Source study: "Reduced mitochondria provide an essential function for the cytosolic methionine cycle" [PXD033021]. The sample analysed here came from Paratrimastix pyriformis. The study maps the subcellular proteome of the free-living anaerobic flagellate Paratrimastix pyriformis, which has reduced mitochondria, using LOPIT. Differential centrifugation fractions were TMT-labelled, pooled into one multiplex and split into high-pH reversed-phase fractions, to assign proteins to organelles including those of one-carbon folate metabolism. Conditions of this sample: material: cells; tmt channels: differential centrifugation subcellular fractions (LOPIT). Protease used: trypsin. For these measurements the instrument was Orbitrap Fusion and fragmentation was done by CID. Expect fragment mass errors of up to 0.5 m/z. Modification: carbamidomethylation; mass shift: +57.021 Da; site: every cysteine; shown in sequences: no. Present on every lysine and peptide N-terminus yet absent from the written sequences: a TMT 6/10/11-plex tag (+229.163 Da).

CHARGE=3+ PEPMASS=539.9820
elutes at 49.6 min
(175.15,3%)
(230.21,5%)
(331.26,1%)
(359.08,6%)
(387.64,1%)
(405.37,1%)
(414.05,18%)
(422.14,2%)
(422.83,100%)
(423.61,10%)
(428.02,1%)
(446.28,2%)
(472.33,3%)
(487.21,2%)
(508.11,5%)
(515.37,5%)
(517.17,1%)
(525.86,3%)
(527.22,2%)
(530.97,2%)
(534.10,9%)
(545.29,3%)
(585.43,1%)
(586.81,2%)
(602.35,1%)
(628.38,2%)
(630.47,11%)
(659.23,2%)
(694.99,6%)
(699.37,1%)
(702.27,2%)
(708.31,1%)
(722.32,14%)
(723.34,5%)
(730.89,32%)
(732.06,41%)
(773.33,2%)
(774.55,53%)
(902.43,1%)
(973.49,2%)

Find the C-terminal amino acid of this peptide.
R = arginine.

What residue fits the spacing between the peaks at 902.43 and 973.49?
Delta = 71.06; match: alanine (A) (residue mass 71.04).

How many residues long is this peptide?
11 amino acid residues.

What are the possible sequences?
ESVGGDQAIKR
Reliability: 99%

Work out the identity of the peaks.
y5²⁺ (422.83), b6 (774.55), y5-H2O²⁺ or y5-NH3²⁺ (414.05), b10²⁺ (722.32), y10²⁺ (630.47), p-H2O³⁺ (534.10), y2-NH3 (515.37), b3 (545.29), y1 (175.15), y9²⁺ (586.81), b2 (446.28), y3-NH3 (628.38), b8 (973.49), b4 (602.35), b7 (902.43)

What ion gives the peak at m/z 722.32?
The signal at m/z 722.32 is annotated b10²⁺: the first 10 residues (ESVGGDQAIK), charge 2+.

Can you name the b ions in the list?
b2, b3, b4, b6, b7, b8 and b10.